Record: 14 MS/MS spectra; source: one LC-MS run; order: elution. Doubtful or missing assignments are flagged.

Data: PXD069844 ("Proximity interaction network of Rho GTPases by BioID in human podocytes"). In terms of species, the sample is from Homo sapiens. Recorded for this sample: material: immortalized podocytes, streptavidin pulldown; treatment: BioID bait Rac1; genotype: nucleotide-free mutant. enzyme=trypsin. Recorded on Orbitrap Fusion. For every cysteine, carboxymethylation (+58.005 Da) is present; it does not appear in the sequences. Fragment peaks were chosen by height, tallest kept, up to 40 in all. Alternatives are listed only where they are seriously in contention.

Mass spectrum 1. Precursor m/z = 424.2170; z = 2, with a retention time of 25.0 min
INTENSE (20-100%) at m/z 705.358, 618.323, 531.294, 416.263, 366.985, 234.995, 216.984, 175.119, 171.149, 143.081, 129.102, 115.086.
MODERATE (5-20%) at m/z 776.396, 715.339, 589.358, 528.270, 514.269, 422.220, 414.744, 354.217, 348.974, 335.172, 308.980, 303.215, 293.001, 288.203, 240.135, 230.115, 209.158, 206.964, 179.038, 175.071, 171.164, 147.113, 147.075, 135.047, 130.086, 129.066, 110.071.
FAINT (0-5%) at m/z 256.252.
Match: AASSDQLR
Estimated probability: 99%
PTMs: none; Formula: C33H58N12O14; Precursor mass error: -0.1 ppm; Share of listed intensity explained: 50%; Bonds covered: 7 of 7; Organism: Homo sapiens
What each peak is: 705.36 y6 | 175.12 y1 | 115.09 a2 | 143.08 b2 | 618.32 y5 | 416.26 y3 | 531.29 y4 | 776.40 y7 | 288.20 y2 | 175.07 internal-SS | 514.27 y4-NH3 | 147.08 internal-SS-CO | 230.12 b3

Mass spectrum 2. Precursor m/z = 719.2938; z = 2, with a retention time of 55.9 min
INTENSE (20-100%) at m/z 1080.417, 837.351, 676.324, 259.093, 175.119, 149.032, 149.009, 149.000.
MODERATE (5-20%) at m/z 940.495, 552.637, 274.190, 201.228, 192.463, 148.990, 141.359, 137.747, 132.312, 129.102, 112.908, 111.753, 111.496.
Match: EEVNECGESIDR
Estimated probability: 90%
PTMs: only the fixed ones; Formula: C55H88N16O27S; Precursor mass error: +0.3 ppm; Share of listed intensity explained: 28%; Bonds covered: 5 of 11; Organism: Homo sapiens
What each peak is: 837.35 y7 | 676.32 y6 | 1080.42 y9 | 175.12 y1 | 259.09 b2

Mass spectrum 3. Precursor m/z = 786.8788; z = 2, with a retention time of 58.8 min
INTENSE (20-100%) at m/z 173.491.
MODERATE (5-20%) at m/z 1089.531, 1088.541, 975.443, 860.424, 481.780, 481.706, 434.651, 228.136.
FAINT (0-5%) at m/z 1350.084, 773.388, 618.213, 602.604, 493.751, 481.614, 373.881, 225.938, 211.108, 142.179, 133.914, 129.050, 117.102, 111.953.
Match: VQQEIDSDESPVAR
Estimated probability: 90%
PTMs: none; Formula: C64H105N19O27; Precursor mass error: +0.2 ppm; Share of listed intensity explained: 22%; Bonds covered: 5 of 13; Organism: Homo sapiens
What each peak is: 975.44 y9 | 228.14 b2 | 1088.54 y10 | 860.42 y8 | 773.39 y7 | 211.11 b2-NH3

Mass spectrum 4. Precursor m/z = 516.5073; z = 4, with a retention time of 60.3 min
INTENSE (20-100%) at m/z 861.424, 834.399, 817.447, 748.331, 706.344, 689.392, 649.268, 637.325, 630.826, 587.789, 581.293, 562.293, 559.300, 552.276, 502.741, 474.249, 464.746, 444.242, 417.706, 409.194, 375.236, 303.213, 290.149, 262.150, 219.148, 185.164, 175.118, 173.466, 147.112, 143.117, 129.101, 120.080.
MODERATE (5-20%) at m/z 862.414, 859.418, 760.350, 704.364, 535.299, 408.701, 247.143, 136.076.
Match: SDKLPEEM(+15.99)GLLQGSSGDKR
Estimated probability: 90%
PTMs: oxidation on M8; Formula: C84H143N25O33S; Precursor mass error: +0.0 ppm; Share of listed intensity explained: 30%; Bonds covered: 8 of 18; Organism: Homo sapiens
What each peak is: 706.34 y7 | 175.12 y1 | 303.21 y2 | 834.40 y8 | 474.25 y9++ | 559.30 y11++ | 409.19 y8-NH3++ | 444.24 b4 | 562.29 y5 | 262.15 b5-H2O++ | 417.71 y8++ | 408.70 y8-H2O++

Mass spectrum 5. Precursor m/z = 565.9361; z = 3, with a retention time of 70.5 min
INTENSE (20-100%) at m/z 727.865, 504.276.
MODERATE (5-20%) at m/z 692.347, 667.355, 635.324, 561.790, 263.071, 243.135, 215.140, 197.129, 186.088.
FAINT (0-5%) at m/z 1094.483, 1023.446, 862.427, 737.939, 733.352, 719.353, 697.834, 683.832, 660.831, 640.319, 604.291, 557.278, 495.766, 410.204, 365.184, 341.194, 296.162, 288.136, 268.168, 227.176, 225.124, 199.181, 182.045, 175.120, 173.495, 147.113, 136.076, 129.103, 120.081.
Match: DM(+15.99)LLLACSQDEQKK
Estimated probability: 90%
PTMs: oxidation on M2; Formula: C69H118N18O27S2; Precursor mass error: +0.6 ppm; Share of listed intensity explained: 8%; Bonds covered: 7 of 13; Organism: Homo sapiens
What each peak is: 263.07 b2 | 129.10 y1-H2O | 604.29 y10++ | 862.43 y7 | 147.11 y1 | 660.83 y11++ | 1094.48 y9 | 1023.45 y8

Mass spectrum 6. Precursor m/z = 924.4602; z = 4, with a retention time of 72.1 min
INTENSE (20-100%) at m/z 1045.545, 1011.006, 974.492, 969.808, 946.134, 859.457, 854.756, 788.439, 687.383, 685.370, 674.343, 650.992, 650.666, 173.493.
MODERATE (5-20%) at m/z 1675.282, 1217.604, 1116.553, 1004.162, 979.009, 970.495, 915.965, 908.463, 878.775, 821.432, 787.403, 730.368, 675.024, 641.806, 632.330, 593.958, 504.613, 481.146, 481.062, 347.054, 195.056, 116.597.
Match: RNVLSDSRPAM(+15.99)APGSSHLGAPASTTTAADATPSGSLAR
Estimated probability: 90%
PTMs: oxidation on M11; Formula: C151H252N50O56S; Precursor mass error: -0.3 ppm; Share of listed intensity explained: 53%; Bonds covered: 12 of 37; Organism: Homo sapiens
What each peak is: 687.38 y7 | 1011.01 b20++ | 674.34 b20+++ | 859.46 y9 | 969.81 b30+++ | 650.67 b19+++ | 946.13 b29+++ | 1045.55 y11 | 685.37 b6 | 974.49 y10 | 788.44 y8 | 730.37 b22+++ | 1004.16 y32+++ | 1217.60 y13 | 1116.55 y12 | 908.46 precursor-CH4SO++++ | 593.96 b17+++

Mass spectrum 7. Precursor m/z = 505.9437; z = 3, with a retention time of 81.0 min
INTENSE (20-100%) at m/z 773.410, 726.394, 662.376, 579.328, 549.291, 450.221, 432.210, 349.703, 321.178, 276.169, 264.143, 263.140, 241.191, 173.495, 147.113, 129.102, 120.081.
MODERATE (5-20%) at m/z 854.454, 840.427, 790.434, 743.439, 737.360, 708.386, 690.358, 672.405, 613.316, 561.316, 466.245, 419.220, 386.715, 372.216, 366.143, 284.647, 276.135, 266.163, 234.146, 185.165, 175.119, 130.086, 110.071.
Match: KHEALFQLVESSK
Estimated probability: 99%
PTMs: none; Formula: C68H110N18O21; Precursor mass error: -0.0 ppm; Share of listed intensity explained: 74%; Bonds covered: 11 of 12; Organism: Homo sapiens
What each peak is: 120.08 F immonium | 662.38 y6 | 549.29 y5 | 579.33 b5 | 450.22 y4 | 773.41 y7-NH3 | 321.18 y3 | 129.10 y1-H2O | 726.39 b6 | 432.21 y4-H2O | 147.11 y1 | 854.45 b7 | 234.15 y2 | 266.16 b2 | 790.43 y7 | 561.32 y10++ | 276.14 internal-FQ | 419.22 b7-NH3++ | 466.25 b4 | 130.09 y1-NH3 | 110.07 H immonium | 708.39 b6-H2O | 386.72 y7-H2O++

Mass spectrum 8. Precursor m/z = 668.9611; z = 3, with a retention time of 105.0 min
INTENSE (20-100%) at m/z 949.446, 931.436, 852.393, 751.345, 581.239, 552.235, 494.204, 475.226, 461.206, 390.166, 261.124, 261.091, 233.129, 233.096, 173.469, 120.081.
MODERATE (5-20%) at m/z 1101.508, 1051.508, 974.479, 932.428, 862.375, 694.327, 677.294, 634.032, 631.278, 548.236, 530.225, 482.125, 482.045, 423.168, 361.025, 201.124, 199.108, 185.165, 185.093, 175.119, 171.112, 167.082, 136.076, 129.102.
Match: EMFPYEASTPTGISASCR
Estimated probability: 99%
PTMs: only the fixed ones; Formula: C85H129N21O31S2; Precursor mass error: +0.5 ppm; Share of listed intensity explained: 75%; Bonds covered: 9 of 17; Organism: Homo sapiens
What each peak is: 949.45 y9 | 581.24 y5 | 120.08 F immonium | 751.35 y7 | 461.21 internal-PYEA | 390.17 internal-PYE | 852.39 y8 | 475.23 y9++ | 261.09 b2 | 233.10 a2 | 261.12 internal-PY | 233.13 internal-PY-CO | 931.44 y9-H2O | 494.20 y4 | 175.12 y1 | 171.11 internal-GI | 694.33 y6 | 201.12 internal-IS | 199.11 internal-TP | 136.08 Y immonium | 423.17 y3 | 548.24 internal-PYEAS | 677.29 y6-NH3 | 932.43 y9-NH3

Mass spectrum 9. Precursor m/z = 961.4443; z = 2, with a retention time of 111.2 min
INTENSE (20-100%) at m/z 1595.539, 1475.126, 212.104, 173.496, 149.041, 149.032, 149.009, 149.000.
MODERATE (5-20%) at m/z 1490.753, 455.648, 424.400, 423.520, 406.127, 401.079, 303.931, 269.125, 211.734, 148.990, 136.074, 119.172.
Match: NPGYPQSEGLLGECMIR
Estimated probability: 60%
What each peak is: 212.10 b2 | 269.13 b3 | 136.07 Y immonium

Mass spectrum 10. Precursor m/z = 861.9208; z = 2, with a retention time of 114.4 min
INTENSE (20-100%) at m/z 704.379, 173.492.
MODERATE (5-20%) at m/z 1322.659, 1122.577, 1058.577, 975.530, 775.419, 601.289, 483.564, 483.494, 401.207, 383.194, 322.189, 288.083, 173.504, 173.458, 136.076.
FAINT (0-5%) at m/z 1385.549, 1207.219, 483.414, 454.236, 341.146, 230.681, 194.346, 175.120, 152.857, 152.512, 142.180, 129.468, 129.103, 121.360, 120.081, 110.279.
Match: ADLTAEM(+15.99)ISAPLGDFR
Estimated probability: 90%
PTMs: oxidation on M7; Formula: C74H119N19O26S; Precursor mass error: -1.4 ppm; Share of listed intensity explained: 40%; Bonds covered: 7 of 15; Organism: Homo sapiens
What each peak is: 704.38 y6 | 322.19 y2 | 775.42 y7 | 1122.58 y10 | 975.53 y9 | 601.29 b6 | 401.21 b4 | 383.19 b4-H2O | 1322.66 y12 | 1058.58 y10-CH4SO | 454.24 b5-H2O | 120.08 F immonium | 175.12 y1

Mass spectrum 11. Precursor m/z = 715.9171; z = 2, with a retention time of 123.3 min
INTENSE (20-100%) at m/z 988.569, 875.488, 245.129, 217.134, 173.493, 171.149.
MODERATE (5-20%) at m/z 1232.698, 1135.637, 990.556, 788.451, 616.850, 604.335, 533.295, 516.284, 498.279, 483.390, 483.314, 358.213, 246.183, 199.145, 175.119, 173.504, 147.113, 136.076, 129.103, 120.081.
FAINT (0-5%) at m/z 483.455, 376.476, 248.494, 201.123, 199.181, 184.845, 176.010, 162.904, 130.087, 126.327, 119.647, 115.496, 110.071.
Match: VVPFISAIASAEVK
Estimated probability: 99%
PTMs: none; Formula: C67H111N15O19; Precursor mass error: +1.1 ppm; Share of listed intensity explained: 65%; Bonds covered: 9 of 13; Organism: Homo sapiens
What each peak is: 875.49 y9 | 245.13 internal-PF | 217.13 internal-PF-CO | 988.57 y10 | 171.15 a2 | 1232.70 y12 | 616.85 y12++ | 604.34 y6 | 358.21 internal-PFI | 120.08 F immonium | 788.45 y8 | 1135.64 y11 | 129.10 y1-H2O | 533.30 y5 | 516.28 internal-PFISA | 147.11 y1 | 199.15 b2 | 246.18 y2 | 201.12 internal-IS | 130.09 y1-NH3

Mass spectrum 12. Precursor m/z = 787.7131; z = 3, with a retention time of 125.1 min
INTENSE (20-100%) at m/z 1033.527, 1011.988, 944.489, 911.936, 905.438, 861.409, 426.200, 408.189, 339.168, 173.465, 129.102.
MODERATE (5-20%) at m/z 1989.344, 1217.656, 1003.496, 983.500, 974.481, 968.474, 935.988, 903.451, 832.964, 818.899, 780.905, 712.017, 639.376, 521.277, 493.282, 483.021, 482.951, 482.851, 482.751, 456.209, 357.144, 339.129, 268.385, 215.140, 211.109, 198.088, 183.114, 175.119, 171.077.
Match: (-17.03)-QVQSLTCEVDALKGTNESLER
Estimated probability: 99%
PTMs: cyclisation to pyroglutamate on the N-terminus; Formula: C97H161N27O39S; Precursor mass error: +0.4 ppm; Share of listed intensity explained: 59%; Bonds covered: 10 of 20; Organism: Homo sapiens
What each peak is: 911.94 y16++ | 408.19 b4-H2O | 905.44 y8 | 861.41 y15++ | 339.17 b3 | 1011.99 y18++ | 1033.53 y9 | 426.20 b4 | 183.11 a2 | 175.12 y1 | 968.47 y17++ | 211.11 b2 | 780.91 y14++ | 1217.66 y11 | 521.28 b5-H2O | 215.14 internal-LT

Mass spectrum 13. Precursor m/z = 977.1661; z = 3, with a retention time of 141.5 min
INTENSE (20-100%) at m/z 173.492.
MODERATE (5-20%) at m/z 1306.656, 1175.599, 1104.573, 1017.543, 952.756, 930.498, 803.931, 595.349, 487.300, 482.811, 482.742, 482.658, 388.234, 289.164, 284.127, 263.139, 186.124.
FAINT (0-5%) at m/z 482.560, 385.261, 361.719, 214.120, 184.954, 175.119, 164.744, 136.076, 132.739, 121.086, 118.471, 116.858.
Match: IDGPVISESTPIAETIMASSNESLVVNR
Estimated probability: 90%
PTMs: none; Formula: C124H209N33O46S; Precursor mass error: +0.5 ppm; Share of listed intensity explained: 28%; Bonds covered: 10 of 27; Organism: Homo sapiens
What each peak is: 1104.57 y10 | 388.23 y3 | 487.30 y4 | 1175.60 y11 | 930.50 y8 | 1017.54 y9 | 595.35 b6 | 1306.66 y12 | 289.16 y2 | 175.12 y1

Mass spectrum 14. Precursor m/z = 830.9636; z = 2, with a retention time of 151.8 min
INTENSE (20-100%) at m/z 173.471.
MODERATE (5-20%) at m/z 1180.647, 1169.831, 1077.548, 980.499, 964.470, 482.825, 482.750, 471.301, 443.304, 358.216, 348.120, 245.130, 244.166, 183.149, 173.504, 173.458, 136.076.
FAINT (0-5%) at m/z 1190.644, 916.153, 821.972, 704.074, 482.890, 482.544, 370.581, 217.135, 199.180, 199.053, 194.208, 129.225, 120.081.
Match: IPFIILSEEFIDPK
Estimated probability: 90%
PTMs: none; Formula: C81H125N15O22; Precursor mass error: +0.2 ppm; Share of listed intensity explained: 31%; Bonds covered: 5 of 13; Organism: Homo sapiens
What each peak is: 244.17 y2 | 358.22 b3 | 471.30 b4 | 964.47 y8 | 1077.55 y9 | 443.30 a4 | 183.15 a2 | 1190.64 y10 | 120.08 F immonium | 821.97 precursor-H2O++